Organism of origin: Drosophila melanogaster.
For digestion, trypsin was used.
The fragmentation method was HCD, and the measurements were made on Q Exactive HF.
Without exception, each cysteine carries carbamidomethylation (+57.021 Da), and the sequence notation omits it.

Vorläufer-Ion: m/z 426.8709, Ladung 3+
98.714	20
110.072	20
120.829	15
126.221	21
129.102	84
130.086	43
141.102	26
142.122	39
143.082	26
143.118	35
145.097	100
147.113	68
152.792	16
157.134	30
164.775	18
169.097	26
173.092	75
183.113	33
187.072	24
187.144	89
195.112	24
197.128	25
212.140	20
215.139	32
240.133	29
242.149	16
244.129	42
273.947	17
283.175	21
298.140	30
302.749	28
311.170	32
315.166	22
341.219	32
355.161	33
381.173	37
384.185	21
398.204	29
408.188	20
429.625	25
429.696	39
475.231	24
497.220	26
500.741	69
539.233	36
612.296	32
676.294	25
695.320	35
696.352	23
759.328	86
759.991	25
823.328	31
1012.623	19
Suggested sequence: ITAAVM(ox)HMGGM(ox)K (high, 90%); alternatively ITAAVM(ox)HM(ox)GGMK (very low, 10%)
Mods: oxidation on M6 and oxidation on M11 | Molecular formula: C52H91N15O16S3 | Calculated mass: 1277.5930 Da | Mass error: -1.7 ppm | Matched intensity: 39% | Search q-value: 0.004 | Order taken from the database: I1-T2, A4-V5, G9-M11
Assigned peaks, assuming the first: {"110.072": "imm. H", "129.102": "y1-H2O", "130.086": "y1-NH3", "147.113": "y1", "187.144": "a2", "197.128": "b2-H2O", "215.139": "b2", "242.149": "internal-AAV", "244.129": "internal-TAA", "408.188": "y4", "475.231": "y5-CH4SO", "497.220": "y9++", "539.233": "y5", "612.296": "y6-CH4SO", "676.294": "y6", "759.328": "y7-CH4SO", "823.328": "y7"}